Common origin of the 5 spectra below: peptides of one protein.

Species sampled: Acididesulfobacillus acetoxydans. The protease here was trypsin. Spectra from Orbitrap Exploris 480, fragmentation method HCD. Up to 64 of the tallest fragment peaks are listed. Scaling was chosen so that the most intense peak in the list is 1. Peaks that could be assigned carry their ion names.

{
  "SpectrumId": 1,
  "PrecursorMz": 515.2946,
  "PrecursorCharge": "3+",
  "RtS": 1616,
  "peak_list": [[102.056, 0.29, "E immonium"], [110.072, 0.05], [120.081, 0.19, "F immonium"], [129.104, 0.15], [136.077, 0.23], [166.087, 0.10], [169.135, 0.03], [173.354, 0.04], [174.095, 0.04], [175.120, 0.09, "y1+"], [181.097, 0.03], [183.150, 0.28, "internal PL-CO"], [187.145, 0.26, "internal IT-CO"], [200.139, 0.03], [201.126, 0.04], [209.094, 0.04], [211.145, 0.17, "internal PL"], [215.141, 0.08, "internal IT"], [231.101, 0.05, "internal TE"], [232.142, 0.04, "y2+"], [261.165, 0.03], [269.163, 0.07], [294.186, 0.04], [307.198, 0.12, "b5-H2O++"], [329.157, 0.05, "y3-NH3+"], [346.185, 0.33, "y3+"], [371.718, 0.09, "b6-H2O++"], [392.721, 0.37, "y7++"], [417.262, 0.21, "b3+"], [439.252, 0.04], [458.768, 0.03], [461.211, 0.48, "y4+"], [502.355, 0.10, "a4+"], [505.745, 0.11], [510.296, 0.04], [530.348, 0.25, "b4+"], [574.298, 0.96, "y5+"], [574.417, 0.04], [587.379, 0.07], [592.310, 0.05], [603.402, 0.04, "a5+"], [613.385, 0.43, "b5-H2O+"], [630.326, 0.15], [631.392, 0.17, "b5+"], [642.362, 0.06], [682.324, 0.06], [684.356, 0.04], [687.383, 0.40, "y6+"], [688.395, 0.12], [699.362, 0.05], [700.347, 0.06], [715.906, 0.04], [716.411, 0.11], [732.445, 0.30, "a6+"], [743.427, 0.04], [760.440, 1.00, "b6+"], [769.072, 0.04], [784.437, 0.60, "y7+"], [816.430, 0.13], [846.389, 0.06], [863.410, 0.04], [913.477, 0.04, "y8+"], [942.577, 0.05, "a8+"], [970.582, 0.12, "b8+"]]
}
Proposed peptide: RIFITEPLLDNGR (high)

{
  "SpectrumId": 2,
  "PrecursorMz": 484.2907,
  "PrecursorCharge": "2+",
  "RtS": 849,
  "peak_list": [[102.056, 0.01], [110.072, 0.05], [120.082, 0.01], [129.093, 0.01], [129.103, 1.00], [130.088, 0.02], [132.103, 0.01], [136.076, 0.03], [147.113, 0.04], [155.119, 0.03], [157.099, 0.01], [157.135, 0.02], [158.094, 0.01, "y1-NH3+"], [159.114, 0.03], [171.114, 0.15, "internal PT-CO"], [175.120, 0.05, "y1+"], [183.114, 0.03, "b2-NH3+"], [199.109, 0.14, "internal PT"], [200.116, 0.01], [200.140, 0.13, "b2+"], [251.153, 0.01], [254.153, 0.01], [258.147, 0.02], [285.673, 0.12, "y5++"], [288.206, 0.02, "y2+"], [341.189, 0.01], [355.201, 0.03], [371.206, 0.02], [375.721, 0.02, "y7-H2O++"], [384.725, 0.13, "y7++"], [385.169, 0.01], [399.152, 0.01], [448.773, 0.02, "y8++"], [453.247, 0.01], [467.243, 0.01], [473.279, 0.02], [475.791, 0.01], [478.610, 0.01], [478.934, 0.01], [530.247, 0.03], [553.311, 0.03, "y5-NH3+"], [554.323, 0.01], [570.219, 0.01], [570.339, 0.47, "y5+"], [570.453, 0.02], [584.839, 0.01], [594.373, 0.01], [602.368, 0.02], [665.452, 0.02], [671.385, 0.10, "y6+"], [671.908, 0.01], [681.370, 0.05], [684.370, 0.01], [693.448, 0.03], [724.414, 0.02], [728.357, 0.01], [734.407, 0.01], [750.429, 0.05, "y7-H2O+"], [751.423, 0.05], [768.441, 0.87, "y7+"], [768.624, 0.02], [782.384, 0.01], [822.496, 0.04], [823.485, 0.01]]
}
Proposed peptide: AKPTPANLR (high)

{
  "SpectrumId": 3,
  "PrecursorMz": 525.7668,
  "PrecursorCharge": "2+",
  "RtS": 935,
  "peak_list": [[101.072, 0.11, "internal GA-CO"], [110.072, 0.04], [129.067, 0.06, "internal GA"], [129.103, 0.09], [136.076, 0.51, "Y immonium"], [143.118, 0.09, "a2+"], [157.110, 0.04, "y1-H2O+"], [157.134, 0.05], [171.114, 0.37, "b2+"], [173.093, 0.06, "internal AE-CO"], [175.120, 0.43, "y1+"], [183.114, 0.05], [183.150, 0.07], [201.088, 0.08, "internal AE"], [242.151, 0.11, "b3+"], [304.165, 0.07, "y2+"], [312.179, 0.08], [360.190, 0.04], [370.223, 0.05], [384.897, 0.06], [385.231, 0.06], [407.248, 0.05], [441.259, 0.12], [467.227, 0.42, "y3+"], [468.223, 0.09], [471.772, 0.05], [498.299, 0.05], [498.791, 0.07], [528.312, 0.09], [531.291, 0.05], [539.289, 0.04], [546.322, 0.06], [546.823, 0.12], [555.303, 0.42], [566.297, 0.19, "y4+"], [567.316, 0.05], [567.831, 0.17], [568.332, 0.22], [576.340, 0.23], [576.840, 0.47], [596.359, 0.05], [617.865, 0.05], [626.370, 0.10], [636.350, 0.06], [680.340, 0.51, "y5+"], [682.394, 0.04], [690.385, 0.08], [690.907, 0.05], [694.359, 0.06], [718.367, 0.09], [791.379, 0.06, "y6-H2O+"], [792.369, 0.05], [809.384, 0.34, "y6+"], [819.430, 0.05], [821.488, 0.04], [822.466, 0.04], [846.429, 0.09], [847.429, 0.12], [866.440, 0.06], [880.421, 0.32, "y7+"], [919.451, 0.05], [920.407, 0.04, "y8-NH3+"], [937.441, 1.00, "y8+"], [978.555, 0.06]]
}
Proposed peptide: LGAENVYER (high)

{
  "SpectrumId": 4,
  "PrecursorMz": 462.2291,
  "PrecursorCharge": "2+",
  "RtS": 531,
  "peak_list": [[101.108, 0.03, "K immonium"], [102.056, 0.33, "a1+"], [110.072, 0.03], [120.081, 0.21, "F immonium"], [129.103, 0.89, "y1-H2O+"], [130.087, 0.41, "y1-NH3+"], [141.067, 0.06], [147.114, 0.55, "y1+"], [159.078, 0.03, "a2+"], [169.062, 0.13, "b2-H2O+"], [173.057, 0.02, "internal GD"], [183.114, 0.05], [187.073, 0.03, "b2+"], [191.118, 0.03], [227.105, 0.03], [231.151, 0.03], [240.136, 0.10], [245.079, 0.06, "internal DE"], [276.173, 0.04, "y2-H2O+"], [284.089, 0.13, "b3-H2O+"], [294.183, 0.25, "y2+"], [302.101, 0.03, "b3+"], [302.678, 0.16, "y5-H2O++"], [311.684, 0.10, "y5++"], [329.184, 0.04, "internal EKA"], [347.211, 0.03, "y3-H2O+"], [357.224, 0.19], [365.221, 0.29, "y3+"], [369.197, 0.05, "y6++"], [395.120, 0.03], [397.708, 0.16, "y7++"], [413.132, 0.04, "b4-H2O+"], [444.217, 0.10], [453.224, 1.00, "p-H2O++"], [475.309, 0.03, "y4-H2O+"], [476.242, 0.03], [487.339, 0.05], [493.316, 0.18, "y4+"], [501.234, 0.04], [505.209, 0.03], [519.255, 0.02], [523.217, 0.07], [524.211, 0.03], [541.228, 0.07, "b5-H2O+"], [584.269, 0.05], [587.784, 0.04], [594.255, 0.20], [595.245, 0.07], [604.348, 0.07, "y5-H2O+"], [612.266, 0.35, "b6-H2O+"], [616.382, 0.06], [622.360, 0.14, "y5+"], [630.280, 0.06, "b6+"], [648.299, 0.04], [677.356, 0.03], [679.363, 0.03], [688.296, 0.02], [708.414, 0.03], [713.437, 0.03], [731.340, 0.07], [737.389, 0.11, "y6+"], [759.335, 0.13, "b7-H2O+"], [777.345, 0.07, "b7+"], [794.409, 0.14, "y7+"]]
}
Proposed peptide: EGDEKAFK (high)

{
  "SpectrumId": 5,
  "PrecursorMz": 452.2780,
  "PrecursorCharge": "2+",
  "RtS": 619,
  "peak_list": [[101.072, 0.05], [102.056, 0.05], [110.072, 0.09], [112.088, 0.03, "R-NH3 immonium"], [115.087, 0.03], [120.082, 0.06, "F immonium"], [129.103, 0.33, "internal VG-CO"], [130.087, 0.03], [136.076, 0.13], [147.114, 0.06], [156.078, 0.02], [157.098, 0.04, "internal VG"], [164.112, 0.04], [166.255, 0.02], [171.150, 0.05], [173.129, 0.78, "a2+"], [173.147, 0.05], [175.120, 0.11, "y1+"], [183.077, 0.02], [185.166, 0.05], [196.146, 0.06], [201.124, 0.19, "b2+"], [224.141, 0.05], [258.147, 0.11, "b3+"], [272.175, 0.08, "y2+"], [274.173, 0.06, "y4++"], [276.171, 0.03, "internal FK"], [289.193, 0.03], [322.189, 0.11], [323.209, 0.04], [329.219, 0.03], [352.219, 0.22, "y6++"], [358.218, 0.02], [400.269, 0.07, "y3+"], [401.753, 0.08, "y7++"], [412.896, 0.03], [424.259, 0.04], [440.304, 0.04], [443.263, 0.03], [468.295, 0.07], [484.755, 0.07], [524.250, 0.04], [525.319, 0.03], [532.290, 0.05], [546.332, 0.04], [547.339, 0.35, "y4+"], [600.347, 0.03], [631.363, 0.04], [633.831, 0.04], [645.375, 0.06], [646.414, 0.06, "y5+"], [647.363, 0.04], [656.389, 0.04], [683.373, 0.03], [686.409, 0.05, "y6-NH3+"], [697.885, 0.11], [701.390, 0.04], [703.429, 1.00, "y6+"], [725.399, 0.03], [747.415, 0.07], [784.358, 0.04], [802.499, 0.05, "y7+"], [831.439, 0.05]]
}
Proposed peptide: TVGVFKPR (high)

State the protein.
Adenylyl-sulfate reductase (DEACI_0465, A0A8S0XAH9).

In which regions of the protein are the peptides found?
LGAENVYER (151-159), RIFITEPLLDNGR (159-171), TVGVFKPR (200-207), AKPTPANLR (292-300), EGDEKAFK (331-338).

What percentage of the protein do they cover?
Coverage 7% (46/629 residues).